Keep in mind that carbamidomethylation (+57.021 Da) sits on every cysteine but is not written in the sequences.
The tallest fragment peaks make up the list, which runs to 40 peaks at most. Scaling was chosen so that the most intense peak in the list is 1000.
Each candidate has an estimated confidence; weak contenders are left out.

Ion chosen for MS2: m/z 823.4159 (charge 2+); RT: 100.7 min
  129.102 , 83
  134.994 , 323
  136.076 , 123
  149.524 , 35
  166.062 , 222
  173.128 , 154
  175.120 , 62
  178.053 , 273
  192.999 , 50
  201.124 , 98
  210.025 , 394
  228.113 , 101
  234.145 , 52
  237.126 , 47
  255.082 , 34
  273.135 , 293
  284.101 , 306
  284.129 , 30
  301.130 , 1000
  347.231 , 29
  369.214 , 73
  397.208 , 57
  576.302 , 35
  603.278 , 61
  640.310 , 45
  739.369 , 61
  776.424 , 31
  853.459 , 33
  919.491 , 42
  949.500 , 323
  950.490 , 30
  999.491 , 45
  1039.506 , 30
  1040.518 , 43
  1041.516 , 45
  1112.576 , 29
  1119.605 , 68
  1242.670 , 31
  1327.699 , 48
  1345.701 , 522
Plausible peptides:
1) YHPEGLPLYNDLSK | 98%
PTMs: none | Formula: C76H112N18O23 | Precursor mass error: +1.5 ppm | Explained intensity: 56% | Backbone bonds with an ion: 7 of 13 | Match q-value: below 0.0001 | Protein match: 50s ribosomal protein L13-like protein (LtaPh_3436000, A0A640KTI1)
Interpreted peaks:
  234.145 y2
  347.231 y3
  576.302 y5
  739.369 y6
  949.500 y8
  1119.605 y10
  1345.701 y12
  301.130 b2
  129.102 y1-H2O
  1327.699 y12-H2O
  273.135 a2
  173.128 int(LS-CO)
  201.124 int(LS)
  397.208 int(PEGL)
  603.278 int(PLYND)
  136.076 imm Y

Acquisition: The study covers Leishmania tarentolae and Trypanosoma cruzi cruzi. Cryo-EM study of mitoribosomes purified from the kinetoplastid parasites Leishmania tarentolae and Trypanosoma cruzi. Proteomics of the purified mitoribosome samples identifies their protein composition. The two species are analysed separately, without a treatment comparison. Digestion was done with trypsin. Run on Q Exactive, fragmented with HCD.